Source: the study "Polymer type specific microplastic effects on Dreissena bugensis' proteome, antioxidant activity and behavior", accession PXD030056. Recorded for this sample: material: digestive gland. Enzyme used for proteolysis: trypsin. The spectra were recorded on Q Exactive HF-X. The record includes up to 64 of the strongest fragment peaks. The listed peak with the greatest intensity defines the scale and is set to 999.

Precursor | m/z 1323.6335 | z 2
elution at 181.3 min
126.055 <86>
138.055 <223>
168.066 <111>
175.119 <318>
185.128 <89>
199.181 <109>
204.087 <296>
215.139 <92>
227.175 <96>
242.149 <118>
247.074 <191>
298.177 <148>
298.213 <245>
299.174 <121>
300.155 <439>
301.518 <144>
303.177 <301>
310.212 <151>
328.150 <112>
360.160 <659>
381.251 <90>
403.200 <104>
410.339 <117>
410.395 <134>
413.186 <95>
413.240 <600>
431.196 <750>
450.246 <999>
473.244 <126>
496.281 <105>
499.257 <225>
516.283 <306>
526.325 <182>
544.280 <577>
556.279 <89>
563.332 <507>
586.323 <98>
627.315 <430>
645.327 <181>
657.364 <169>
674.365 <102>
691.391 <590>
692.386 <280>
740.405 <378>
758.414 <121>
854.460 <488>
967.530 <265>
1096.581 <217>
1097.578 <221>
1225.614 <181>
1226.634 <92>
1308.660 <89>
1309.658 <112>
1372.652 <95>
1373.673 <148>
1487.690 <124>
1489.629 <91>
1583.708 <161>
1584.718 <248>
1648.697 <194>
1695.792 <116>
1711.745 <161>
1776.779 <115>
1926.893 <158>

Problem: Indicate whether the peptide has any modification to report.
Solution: Modified: yes (carbamidomethylation on C10 and oxidation on M12).

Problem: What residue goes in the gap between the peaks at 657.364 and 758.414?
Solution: The observed gap, 101.050, agrees with the residue mass of threonine (T), 101.048.

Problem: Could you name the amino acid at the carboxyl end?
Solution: The residue is arginine (R).

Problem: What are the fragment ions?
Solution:
- y1, 175.119
- y2, 303.177
- y3, 450.246
- y4, 563.332
- y5, 691.391
- y6, 854.460
- y7, 967.530
- y8, 1096.581
- y9, 1225.614
- y10, 1372.652
- y11, 1487.690
- b2, 247.074
- b3, 360.160
- b4, 431.196
- b5, 544.280
- b6, 657.364
- b7, 758.414
- y5-NH3, 674.365
- y10-CH4SO, 1308.660
- y12-CH4SO, 1583.708
- b4-H2O, 413.186
- b7-H2O, 740.405
- a4, 403.200
- a5, 516.283
- internal-LA, 185.128
- internal-LL-CO, 199.181
- internal-LT, 215.139
- internal-LL, 227.175
- internal-LQ, 242.149
- internal-LAL, 298.213
- internal-DLA, 300.155
- internal-DLAL, 413.240
- y8 iso1, 1097.578
- y10-CH4SO iso1, 1309.658
- y12-CH4SO iso1, 1584.718

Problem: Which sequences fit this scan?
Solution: MDLALLTLQC[Carbamidomethyl]DM[Oxidation]EELYQIFQR (99%)

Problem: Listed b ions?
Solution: b2, b3, b4, b5, b6 and b7.

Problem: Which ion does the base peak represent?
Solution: It is y3 at m/z 450.246: the last 3 residues (FQR), charge 1+.

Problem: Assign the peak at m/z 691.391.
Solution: What appears at m/z 691.391 is y5, namely the last 5 residues (QIFQR), charge 1+.

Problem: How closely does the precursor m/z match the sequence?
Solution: The error is -0.6 ppm, given a calculated m/z of 1323.6342.